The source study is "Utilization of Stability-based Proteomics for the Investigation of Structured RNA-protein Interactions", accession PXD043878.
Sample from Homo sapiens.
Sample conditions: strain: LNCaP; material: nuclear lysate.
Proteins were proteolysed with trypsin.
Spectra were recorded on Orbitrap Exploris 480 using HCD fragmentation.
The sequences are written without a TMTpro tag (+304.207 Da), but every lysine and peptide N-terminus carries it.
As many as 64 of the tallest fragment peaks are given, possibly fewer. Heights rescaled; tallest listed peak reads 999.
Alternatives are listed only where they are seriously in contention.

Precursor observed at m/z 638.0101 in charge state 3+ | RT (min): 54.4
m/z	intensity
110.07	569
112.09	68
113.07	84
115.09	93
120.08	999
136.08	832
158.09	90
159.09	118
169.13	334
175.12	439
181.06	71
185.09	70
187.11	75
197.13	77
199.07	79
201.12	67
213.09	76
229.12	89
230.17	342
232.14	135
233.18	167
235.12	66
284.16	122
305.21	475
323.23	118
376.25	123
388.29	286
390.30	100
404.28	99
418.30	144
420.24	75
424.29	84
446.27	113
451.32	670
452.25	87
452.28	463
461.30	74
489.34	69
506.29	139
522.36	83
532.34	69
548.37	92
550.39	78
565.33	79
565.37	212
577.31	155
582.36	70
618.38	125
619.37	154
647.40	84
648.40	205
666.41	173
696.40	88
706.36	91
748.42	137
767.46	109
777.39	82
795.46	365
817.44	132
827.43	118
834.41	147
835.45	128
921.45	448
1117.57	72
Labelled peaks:
imm F	120.08
intact tag	305.21
b1	452.28
y9	921.45
y1	175.12
b4	795.46
b2	565.37
b3-H2O	648.40
b3	666.41
y5	577.31
y8	834.41
int. PVS	284.16
y4	446.27
a4	767.46
y6	706.36
y1-NH3	158.09
a1	424.29
y7	777.39
y11	1117.57
imm R-NH3	112.09
Match: FITEPVSGAEMGTLR
Confidence: 99%
Modified residues: only the fixed ones; Chemical formula: C78[13C]7H139N19[15N]2O26S; Theoretical neutral mass: 1911.0096 Da; Matched intensity: 42%; Bonds covered: 11 of 14; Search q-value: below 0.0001; Organism: Homo sapiens; Observed mass: 1911.008 Da; Residues whose order the peaks leave open: P5-V6, G12-L14